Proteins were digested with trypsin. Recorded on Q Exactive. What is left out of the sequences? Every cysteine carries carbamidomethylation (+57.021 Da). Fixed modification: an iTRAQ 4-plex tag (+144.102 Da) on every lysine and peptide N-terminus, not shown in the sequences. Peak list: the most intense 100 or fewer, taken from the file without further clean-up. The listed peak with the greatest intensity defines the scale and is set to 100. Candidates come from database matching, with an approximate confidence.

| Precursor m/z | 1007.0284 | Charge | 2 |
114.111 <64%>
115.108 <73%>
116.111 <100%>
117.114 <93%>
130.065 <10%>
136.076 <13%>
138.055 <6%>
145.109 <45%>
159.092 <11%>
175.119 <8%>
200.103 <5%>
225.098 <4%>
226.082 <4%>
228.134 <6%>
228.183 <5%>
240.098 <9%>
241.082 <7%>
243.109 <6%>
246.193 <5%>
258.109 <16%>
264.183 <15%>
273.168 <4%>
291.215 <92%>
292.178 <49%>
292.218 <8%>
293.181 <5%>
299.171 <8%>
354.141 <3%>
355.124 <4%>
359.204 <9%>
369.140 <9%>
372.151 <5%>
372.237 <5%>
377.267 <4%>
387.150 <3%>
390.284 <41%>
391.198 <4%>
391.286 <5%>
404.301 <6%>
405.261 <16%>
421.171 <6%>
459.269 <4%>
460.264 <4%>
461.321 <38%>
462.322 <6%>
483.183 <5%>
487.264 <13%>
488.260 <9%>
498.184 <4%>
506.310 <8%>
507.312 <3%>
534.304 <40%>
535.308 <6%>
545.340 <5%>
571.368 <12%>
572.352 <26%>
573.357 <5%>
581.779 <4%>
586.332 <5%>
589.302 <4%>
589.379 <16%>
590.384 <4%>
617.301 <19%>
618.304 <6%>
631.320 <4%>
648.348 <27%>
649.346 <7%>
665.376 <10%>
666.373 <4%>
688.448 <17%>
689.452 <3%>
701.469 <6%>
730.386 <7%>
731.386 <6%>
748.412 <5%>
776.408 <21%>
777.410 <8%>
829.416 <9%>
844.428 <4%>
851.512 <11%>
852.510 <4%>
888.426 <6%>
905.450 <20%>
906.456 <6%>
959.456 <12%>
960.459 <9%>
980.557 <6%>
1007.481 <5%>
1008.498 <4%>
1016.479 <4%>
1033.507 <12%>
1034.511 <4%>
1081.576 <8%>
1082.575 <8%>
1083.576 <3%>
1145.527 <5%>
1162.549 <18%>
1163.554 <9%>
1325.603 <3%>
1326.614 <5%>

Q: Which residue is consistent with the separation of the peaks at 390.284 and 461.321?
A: The gap comes to 71.037. The residue that fits is alanine (A), residue mass 71.037.

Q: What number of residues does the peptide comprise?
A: Length: 14 residues.

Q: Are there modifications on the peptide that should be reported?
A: No, none.

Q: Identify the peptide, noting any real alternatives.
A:
  FLENQEQEYVQAVK, probability 99%

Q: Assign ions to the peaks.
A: 116.111 reporter, 117.114 reporter, 291.215 y1, 115.108 reporter, 114.111 reporter, 292.178 b1, 145.109 tag ion, 390.284 y2, 534.304 b3, 461.321 y3, 648.348 b4, 572.352 y4-NH3, 776.408 b5, 905.450 b6, 1162.549 b8, 688.448 y5, 405.261 b2, 589.379 y4, 258.109 int QE, 264.183 a1, 136.076 Imm-Y, 571.368 y4-H2O, 1033.507 b7, 851.512 y6, 240.098 int QE-H2O, 369.140 int EQE-H2O, 1163.554 b8 13C, 292.218 y1 13C, 299.171 int VQA, 506.310 a3, 777.410 b5 13C, 649.346 b4 13C, 906.456 b6 13C, 243.109 int NQ, 535.308 b3 13C, 980.557 y7, 462.322 y3 13C, 421.171 int QEY, 228.134 int VQ, 888.426 b6-NH3, 293.181 b1 13C, 1326.614 b9 13C, 372.151 int ENQ, 391.286 y2 13C, 748.412 a5, 1145.527 b8-NH3, 573.357 y4-NH3 13C, 200.103 int QA, 852.510 y6 13C, 590.384 y4 13C, 1016.479 b7-NH3, 1034.511 b7 13C, 631.320 b4-NH3, 377.267 a2, 391.198 int YVQ, 387.150 int EQE, 689.452 y5 13C, 507.312 a3 13C, 1325.603 b9, 354.141 int ENQ-H2O

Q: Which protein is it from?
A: Annexin A1 (Anxa1, P10107), residues 13 to 26.

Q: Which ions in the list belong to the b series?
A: b1, b2, b3, b4, b5, b6, b7, b8 and b9.